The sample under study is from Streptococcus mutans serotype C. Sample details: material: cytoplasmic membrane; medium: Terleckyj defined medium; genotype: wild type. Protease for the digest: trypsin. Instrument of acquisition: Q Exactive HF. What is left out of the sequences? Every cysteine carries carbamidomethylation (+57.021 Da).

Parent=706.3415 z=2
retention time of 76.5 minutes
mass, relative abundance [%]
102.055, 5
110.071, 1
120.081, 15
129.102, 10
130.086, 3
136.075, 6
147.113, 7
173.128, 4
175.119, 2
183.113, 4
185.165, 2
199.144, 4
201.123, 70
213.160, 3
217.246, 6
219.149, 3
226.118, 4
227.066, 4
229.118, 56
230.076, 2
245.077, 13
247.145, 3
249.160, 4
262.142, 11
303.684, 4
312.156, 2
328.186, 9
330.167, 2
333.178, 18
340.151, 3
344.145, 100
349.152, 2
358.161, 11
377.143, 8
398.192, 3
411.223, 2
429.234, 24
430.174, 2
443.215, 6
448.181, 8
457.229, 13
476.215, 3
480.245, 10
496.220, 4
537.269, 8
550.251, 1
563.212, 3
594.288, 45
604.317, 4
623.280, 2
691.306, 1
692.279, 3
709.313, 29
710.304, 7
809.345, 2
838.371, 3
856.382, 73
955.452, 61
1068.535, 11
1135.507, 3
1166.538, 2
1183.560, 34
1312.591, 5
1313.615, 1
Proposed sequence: VEDIVFDGGFADK - 99%
Modifications: none
Formula: C64H94N14O22
Calculated monoisotopic mass: 1410.6667 Da
Explained intensity: 87%
Backbone bonds with an ion: 11 of 12
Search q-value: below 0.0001
Source protein: Glutamyl aminopeptidase (pepA, A0AAX1K2Q9)
Location: 135-147
Protein's organism: Streptococcus mutans
Neutral mass: 1410.668 Da
Residues whose order the peaks leave open: V1-E2
Peak identities: 102.055 is immonium E; 120.081 is immonium F; 129.102 is y1-18; 130.086 is y1-17; 147.113 is y1; 185.165 is int(IV-28); 201.123 is a2; 213.160 is int(IV); 219.149 is int(VF-28); 227.066 is int(ED-18); 229.118 is b2; 230.076 is int(DGG); 245.077 is int(ED); 247.145 is int(VF); 262.142 is y2; 328.186 is int(DIV); 333.178 is y3; 340.151 is int(EDI-18); 344.145 is b3; 358.161 is int(EDI); 377.143 is int(FDGG); 429.234 is a4; 457.229 is b4; 480.245 is y4; 537.269 is y5; 594.288 is y6; 691.306 is y7-18; 709.313 is y7; 838.371 is y8-18; 856.382 is y8; 955.452 is y9; 1068.535 is y10; 1166.538 is y11-17; 1183.560 is y11